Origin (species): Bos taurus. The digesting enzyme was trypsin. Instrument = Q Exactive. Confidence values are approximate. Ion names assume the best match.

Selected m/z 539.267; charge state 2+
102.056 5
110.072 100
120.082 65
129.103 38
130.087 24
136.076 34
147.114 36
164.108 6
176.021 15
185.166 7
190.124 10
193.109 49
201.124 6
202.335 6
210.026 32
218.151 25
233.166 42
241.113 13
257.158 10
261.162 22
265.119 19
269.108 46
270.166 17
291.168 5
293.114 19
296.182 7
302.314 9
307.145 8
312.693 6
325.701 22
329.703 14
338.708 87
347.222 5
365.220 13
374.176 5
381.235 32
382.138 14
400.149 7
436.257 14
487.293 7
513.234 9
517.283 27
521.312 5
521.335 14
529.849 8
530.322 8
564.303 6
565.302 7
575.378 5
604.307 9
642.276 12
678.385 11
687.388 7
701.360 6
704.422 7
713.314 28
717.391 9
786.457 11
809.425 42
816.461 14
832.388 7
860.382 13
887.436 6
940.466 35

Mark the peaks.
immonium E = 102.056; immonium H = 110.072; immonium F = 120.082; y1-H2O = 129.103; y1-NH3 = 130.087; y1 = 147.114; y2-NH3 = 201.124; y2 = 218.151; a2 = 241.113; b2 = 269.108; y3 = 365.220; internal MLE = 374.176; b3-H2O = 382.138; b3 = 400.149; y4 = 436.257; b4 = 513.234; y5 = 565.302; b5 = 642.276; y6 = 678.385; b6 = 713.314; y7 = 809.425; a7 = 832.388; b7 = 860.382; y8 = 940.466

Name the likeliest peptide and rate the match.
HMMLEAFAK, secure, 99%

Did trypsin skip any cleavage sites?
No missed sites.